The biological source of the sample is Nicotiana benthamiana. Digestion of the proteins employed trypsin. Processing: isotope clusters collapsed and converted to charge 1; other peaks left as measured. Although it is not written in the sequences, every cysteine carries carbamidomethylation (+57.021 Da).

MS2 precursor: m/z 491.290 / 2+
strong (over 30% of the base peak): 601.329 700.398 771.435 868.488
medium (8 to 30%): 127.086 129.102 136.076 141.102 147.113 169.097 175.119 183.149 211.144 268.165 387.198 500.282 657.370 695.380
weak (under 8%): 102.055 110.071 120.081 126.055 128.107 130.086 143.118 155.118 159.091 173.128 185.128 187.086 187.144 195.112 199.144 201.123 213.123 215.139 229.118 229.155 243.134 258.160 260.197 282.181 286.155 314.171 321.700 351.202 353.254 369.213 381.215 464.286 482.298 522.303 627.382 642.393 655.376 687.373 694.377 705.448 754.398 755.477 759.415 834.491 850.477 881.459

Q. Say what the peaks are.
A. 175.119 = y1 +R | 387.198 = y3 +PD | 500.282 = y4 +L | 601.329 = y5 +T | 700.398 = y6 +V | 771.435 = y7 +A | 868.488 = y8 +P | 211.144 = b2 +IP | 282.181 = b3 +A | 482.298 = b5 +VT | 850.477 = y8-H2O | 464.286 = b5-H2O | 183.149 = a2 | 141.102 = int(PA-CO) | 169.097 = int(PA) | 173.128 = int(VT-CO) | 187.144 = int(TL-CO) | 201.123 = int(VT) | 215.139 = int(TL) | 268.165 = int(PAV) | 369.213 = int(PAVT)

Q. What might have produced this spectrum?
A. IPAVTLPDR, very high, 99%